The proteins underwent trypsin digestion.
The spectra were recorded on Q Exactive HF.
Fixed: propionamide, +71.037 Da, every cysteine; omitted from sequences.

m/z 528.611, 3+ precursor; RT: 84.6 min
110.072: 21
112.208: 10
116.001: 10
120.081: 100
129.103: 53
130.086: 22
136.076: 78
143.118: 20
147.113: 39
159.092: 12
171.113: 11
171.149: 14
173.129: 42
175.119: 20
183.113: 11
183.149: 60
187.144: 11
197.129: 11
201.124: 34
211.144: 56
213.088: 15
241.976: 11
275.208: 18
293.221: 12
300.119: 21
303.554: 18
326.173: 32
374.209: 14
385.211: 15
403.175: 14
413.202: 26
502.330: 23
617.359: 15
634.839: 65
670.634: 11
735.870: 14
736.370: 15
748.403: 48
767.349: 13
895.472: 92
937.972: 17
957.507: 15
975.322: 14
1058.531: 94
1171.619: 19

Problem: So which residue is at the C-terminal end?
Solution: Lysine (K)

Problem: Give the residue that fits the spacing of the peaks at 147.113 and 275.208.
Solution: Here the gap is 128.095, a match for lysine (K) with its residue mass of 128.095.

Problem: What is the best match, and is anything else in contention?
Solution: ISDPLYFMDNLKK
How sure: firm, 99%

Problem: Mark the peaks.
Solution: 120.081 = F immonium, 129.103 = y1-H2O, 130.086 = y1-NH3, 136.076 = Y immonium, 147.113 = y1, 173.129 = a2, 183.113 = b2-H2O, 183.149 = internal-PL-CO, 201.124 = b2, 211.144 = internal-PL, 213.088 = internal-DP, 275.208 = y2, 300.119 = internal-SDP, 326.173 = internal-DPL, 374.209 = internal-PLY, 385.211 = a4, 413.202 = b4, 502.330 = y4, 617.359 = y5, 634.839 = y10(2+), 735.870 = y12(2+), 736.370 = y12(2+)+i, 748.403 = y6, 767.349 = internal-PLYFMD, 895.472 = y7, 1058.531 = y8, 1171.619 = y9

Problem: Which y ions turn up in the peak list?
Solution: y1, y2, y4, y5, y6, y7, y8, y9, y10 and y12.